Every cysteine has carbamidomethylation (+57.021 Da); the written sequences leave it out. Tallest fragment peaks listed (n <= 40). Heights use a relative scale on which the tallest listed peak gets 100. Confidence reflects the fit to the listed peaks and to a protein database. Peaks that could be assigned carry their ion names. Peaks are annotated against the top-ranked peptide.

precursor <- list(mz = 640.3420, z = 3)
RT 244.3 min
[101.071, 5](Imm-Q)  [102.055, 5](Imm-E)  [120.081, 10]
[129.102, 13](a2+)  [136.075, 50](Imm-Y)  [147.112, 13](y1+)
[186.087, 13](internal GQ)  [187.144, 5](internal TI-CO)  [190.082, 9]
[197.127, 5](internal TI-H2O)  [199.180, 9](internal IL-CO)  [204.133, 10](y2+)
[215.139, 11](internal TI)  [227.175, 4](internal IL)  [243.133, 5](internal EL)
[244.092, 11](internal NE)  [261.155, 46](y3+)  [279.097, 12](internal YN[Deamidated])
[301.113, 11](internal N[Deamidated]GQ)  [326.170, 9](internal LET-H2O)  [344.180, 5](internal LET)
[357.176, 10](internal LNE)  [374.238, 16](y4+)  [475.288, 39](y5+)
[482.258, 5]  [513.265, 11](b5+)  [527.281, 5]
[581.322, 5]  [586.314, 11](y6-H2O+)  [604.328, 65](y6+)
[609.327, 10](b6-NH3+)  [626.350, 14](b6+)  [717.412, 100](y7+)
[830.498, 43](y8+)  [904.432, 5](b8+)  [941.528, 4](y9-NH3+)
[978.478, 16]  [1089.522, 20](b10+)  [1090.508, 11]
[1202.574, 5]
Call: VGLNELYN[Deamidated]GQILETIGGK 0.98
Species: Homo sapiens
Order taken from the database: V1-E5, Y7-N8, G9-Q10

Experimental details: This one is from Homo sapiens. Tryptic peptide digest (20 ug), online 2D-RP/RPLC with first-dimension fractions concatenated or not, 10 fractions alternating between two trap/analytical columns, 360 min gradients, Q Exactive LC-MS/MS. Sample details: fraction: 01. Peptides were generated by digestion with trypsin. Peptide fragmentation: HCD.